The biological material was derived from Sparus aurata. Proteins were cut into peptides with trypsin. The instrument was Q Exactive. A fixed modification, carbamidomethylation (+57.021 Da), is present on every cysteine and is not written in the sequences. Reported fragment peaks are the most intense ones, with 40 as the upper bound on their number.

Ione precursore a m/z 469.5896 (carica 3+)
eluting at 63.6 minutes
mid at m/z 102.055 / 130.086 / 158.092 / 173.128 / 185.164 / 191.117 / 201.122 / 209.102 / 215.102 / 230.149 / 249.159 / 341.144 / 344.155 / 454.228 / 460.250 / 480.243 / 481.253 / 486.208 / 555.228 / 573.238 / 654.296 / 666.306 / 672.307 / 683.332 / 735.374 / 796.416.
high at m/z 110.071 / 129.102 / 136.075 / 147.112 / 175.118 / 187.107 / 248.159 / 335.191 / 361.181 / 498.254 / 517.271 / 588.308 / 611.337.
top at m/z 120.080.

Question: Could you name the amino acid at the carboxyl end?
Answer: K (lysine).

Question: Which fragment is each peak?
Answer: 102.055 = immonium E; 129.102 = y1-H2O; 130.086 = y1-NH3; 136.075 = immonium Y; 147.112 = y1; 187.107 = a2; 215.102 = b2; 230.149 = y2-H2O; 248.159 = y2; 335.191 = y3; 341.144 = int(PEN); 454.228 = int(PENL); 480.243 = y4-H2O; 498.254 = y4; 611.337 = y5; 666.306 = b6-NH3; 683.332 = b6; 796.416 = b7

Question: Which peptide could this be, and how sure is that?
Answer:
- DVKPENLLYSTK (99%)

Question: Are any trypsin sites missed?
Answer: No missed cleavages.

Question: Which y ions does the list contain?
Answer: y1, y2, y3, y4 and y5.